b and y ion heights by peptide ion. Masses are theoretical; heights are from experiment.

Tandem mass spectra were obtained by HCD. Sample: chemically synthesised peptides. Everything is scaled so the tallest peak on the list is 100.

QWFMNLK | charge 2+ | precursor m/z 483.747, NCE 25
  MZ: 147.113; ab: 14; label: y1
  MZ: 260.197; ab: 12; label: y2
  MZ: 315.145; ab: 6; label: b2
  MZ: 326.678; ab: 22; label: y5++
  MZ: 374.240; ab: 30; label: y3
  MZ: 419.718; ab: 1; label: y6++
  MZ: 462.214; ab: 1; label: b3
  MZ: 505.280; ab: 61; label: y4
  MZ: 652.349; ab: 100; label: y5
  MZ: 820.381; ab: 3; label: b6
  MZ: 838.428; ab: 8; label: y6

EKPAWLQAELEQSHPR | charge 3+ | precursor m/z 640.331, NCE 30
  MZ: 175.119; ab: 5; label: y1
  MZ: 248.635; ab: 1; label: y4++
  MZ: 258.145; ab: 4; label: b2
  MZ: 272.172; ab: 44; label: y2
  MZ: 312.664; ab: 2; label: y5++
  MZ: 377.186; ab: 4; label: y6++
  MZ: 409.231; ab: 14; label: y3
  MZ: 426.235; ab: 2; label: b4
  MZ: 433.728; ab: 6; label: y7++
  MZ: 496.263; ab: 21; label: y4
  MZ: 498.249; ab: 4; label: y8++
  MZ: 533.767; ab: 4; label: y9++
  MZ: 597.797; ab: 7; label: y10++
  MZ: 612.314; ab: 6; label: b5
  MZ: 624.321; ab: 29; label: y5
  MZ: 654.339; ab: 15; label: y11++
  MZ: 725.398; ab: 2; label: b6
  MZ: 747.378; ab: 23; label: y12++
  MZ: 753.364; ab: 31; label: y6
  MZ: 782.897; ab: 9; label: y13++
  MZ: 824.410; ab: 1; label: b14++
  MZ: 831.423; ab: 100; label: y14++
  MZ: 866.448; ab: 24; label: y7
  MZ: 924.494; ab: 4; label: b8
  MZ: 995.490; ab: 17; label: y8
  MZ: 1053.536; ab: 6; label: b9
  MZ: 1066.528; ab: 29; label: y9
  MZ: 1194.586; ab: 21; label: y10
  MZ: 1307.670; ab: 7; label: y11
  MZ: 1493.750; ab: 1; label: y12

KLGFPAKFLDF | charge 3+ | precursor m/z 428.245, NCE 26
  MZ: 166.086; ab: 81; label: y1
  MZ: 242.186; ab: 4; label: b2
  MZ: 272.168; ab: 4; label: b5++
  MZ: 281.113; ab: 20; label: y2
  MZ: 299.208; ab: 5; label: b3
  MZ: 419.229; ab: 17; label: y7++
  MZ: 445.268; ab: 9; label: b8++
  MZ: 446.276; ab: 53; label: b4
  MZ: 501.810; ab: 15; label: b9++
  MZ: 543.329; ab: 2; label: b5
  MZ: 559.324; ab: 100; label: b10++
  MZ: 614.366; ab: 5; label: b6
  MZ: 669.361; ab: 12; label: y5
  MZ: 740.398; ab: 8; label: y6
  MZ: 742.461; ab: 6; label: b7
  MZ: 837.451; ab: 2; label: y7

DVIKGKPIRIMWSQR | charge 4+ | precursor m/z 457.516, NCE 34
  MZ: 175.119; ab: 26; label: y1
  MZ: 195.608; ab: 1; label: y3++
  MZ: 215.103; ab: 20; label: b2
  MZ: 303.178; ab: 7; label: y2
  MZ: 328.187; ab: 2; label: b3
  MZ: 390.210; ab: 25; label: y3
  MZ: 396.222; ab: 24; label: y9+++
  MZ: 438.920; ab: 1; label: y10+++
  MZ: 457.927; ab: 11; label: y11+++
  MZ: 488.761; ab: 8; label: y7++
  MZ: 500.626; ab: 43; label: y12+++
  MZ: 513.303; ab: 2; label: b5
  MZ: 538.320; ab: 44; label: y13+++
  MZ: 545.303; ab: 21; label: y8++
  MZ: 571.343; ab: 7; label: y14+++
  MZ: 576.289; ab: 10; label: y4
  MZ: 593.829; ab: 100; label: y9++
  MZ: 626.384; ab: 3; label: b11++
  MZ: 641.398; ab: 1; label: b6
  MZ: 657.877; ab: 6; label: y10++
  MZ: 686.388; ab: 82; label: y11++
  MZ: 707.329; ab: 2; label: y5
  MZ: 750.435; ab: 20; label: y12++
  MZ: 820.413; ab: 2; label: y6

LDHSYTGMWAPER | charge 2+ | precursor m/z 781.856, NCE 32
  MZ: 175.119; ab: 24; label: y1
  MZ: 229.118; ab: 2; label: b2
  MZ: 366.177; ab: 27; label: b3
  MZ: 401.214; ab: 32; label: y3
  MZ: 453.209; ab: 9; label: b4
  MZ: 472.251; ab: 22; label: y4
  MZ: 546.234; ab: 1; label: b9++
  MZ: 599.271; ab: 1; label: y10++
  MZ: 616.273; ab: 3; label: b5
  MZ: 658.331; ab: 18; label: y5
  MZ: 667.801; ab: 19; label: y11++
  MZ: 717.320; ab: 6; label: b6
  MZ: 725.314; ab: 9; label: y12++
  MZ: 774.342; ab: 2; label: b7
  MZ: 789.371; ab: 6; label: y6
  MZ: 846.393; ab: 39; label: y7
  MZ: 905.382; ab: 3; label: b8
  MZ: 947.440; ab: 52; label: y8
  MZ: 1091.462; ab: 2; label: b9
  MZ: 1110.504; ab: 50; label: y9
  MZ: 1162.499; ab: 4; label: b10
  MZ: 1197.536; ab: 100; label: y10
  MZ: 1334.595; ab: 3; label: y11
  MZ: 1449.622; ab: 1; label: y12

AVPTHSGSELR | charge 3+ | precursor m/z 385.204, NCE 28
  MZ: 171.113; ab: 49; label: b2
  MZ: 175.119; ab: 8; label: y1
  MZ: 288.203; ab: 35; label: y2
  MZ: 393.199; ab: 97; label: y7++
  MZ: 417.246; ab: 4; label: y3
  MZ: 443.723; ab: 40; label: y8++
  MZ: 492.249; ab: 100; label: y9++
  MZ: 504.278; ab: 9; label: y4
  MZ: 541.783; ab: 1; label: y10++
  MZ: 561.299; ab: 34; label: y5
  MZ: 648.331; ab: 74; label: y6
  MZ: 785.390; ab: 29; label: y7
  MZ: 886.438; ab: 11; label: y8

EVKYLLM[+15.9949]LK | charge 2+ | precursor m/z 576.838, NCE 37
  MZ: 147.113; ab: 100; label: y1
  MZ: 229.118; ab: 7; label: b2
  MZ: 260.197; ab: 42; label: y2
  MZ: 407.232; ab: 34; label: y3
  MZ: 462.783; ab: 21; label: y7++
  MZ: 512.317; ab: 34; label: y8++
  MZ: 520.316; ab: 34; label: y4
  MZ: 633.400; ab: 45; label: y5
  MZ: 746.445; ab: 9; label: b6
  MZ: 796.464; ab: 63; label: y6
  MZ: 924.559; ab: 21; label: y7

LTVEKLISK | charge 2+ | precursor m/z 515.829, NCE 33
  MZ: 147.113; ab: 71; label: y1
  MZ: 215.139; ab: 43; label: b2
  MZ: 234.145; ab: 43; label: y2
  MZ: 314.207; ab: 3; label: b3
  MZ: 347.229; ab: 15; label: y3
  MZ: 408.763; ab: 39; label: y7++
  MZ: 443.250; ab: 9; label: b4
  MZ: 459.287; ab: 86; label: y8++
  MZ: 460.313; ab: 24; label: y4
  MZ: 571.345; ab: 19; label: b5
  MZ: 588.408; ab: 31; label: y5
  MZ: 684.429; ab: 32; label: b6
  MZ: 717.451; ab: 88; label: y6
  MZ: 797.513; ab: 6; label: b7
  MZ: 816.519; ab: 100; label: y7
  MZ: 917.567; ab: 61; label: y8

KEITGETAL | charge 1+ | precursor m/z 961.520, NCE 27
  MZ: 258.145; ab: 5; label: b2
  MZ: 304.187; ab: 3; label: y3
  MZ: 371.229; ab: 22; label: b3
  MZ: 472.277; ab: 27; label: b4
  MZ: 490.251; ab: 4; label: y5
  MZ: 529.298; ab: 14; label: b5
  MZ: 591.298; ab: 18; label: y6
  MZ: 658.341; ab: 71; label: b6
  MZ: 704.383; ab: 13; label: y7
  MZ: 759.388; ab: 56; label: b7
  MZ: 830.425; ab: 100; label: b8
  MZ: 833.425; ab: 5; label: y8

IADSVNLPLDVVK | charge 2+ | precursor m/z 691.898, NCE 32
  MZ: 147.113; ab: 7; label: y1
  MZ: 185.128; ab: 27; label: b2
  MZ: 246.181; ab: 8; label: y2
  MZ: 300.155; ab: 19; label: b3
  MZ: 345.250; ab: 8; label: y3
  MZ: 387.187; ab: 12; label: b4
  MZ: 460.277; ab: 9; label: y4
  MZ: 486.256; ab: 3; label: b5
  MZ: 573.361; ab: 2; label: y5
  MZ: 600.299; ab: 7; label: b6
  MZ: 635.356; ab: 2; label: y12++
  MZ: 670.413; ab: 100; label: y6
  MZ: 713.383; ab: 4; label: b7
  MZ: 783.497; ab: 23; label: y7
  MZ: 897.540; ab: 61; label: y8
  MZ: 996.609; ab: 14; label: y9
  MZ: 1083.641; ab: 13; label: y10
  MZ: 1198.668; ab: 27; label: y11
  MZ: 1269.705; ab: 12; label: y12